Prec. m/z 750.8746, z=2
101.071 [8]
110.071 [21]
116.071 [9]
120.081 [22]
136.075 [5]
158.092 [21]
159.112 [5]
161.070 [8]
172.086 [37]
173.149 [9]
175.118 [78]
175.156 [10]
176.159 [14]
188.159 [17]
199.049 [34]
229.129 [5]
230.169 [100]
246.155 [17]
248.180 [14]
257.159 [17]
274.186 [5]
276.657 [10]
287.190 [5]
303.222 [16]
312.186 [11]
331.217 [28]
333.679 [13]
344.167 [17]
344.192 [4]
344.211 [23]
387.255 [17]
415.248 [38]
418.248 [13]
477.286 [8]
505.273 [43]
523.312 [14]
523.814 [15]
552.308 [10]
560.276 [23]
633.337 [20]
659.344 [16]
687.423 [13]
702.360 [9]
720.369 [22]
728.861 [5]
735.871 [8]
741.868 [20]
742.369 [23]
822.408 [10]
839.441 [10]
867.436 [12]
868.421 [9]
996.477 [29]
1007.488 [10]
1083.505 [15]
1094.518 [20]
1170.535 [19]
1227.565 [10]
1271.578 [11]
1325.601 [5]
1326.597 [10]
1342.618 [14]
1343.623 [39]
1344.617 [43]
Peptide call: (tmt)-TSSQSFESGSVR 99%
Mods: a TMT 6/10/11-plex tag on the N-terminus
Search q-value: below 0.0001
From protein: Peptide-N(4)-(N-acetyl-beta-glucosaminyl)asparagine amidase (Ngly1, Q9JI78)
Residues whose order the peaks leave open: S3-Q4, G9-S10
Annotated peaks:
* 101.071 = Imm-Q
* 120.081 = Imm-F
* 158.092 = y1-NH3
* 175.118 = y1
* 230.169 = intact tag
* 257.159 = y2-NH3
* 274.186 = y2
* 303.222 = a1
* 331.217 = b1
* 344.192 = y3-NH3
* 418.248 = b2
* 477.286 = a3
* 633.337 = b4
* 702.360 = b5-H2O
* 720.369 = b5
* 741.868 = precursor-H2O 2+
* 742.369 = precursor-NH3 2+
* 839.441 = a6
* 867.436 = b6
* 996.477 = b7
* 1083.505 = b8
* 1170.535 = y11
* 1227.565 = b10

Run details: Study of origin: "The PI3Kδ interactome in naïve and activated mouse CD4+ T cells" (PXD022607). The sample under study is from Mus musculus. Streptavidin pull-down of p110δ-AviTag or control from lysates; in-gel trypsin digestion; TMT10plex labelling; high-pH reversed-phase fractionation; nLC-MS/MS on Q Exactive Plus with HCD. Sample details: material: CD4+ T cell blasts; extract: streptavidin affinity purification; mixed: p110δ-AviTag vs control pull-down, unstimulated vs TCR-stimulated. Digested with trypsin. MS2 spectra: HCD, acquired on Q Exactive Plus.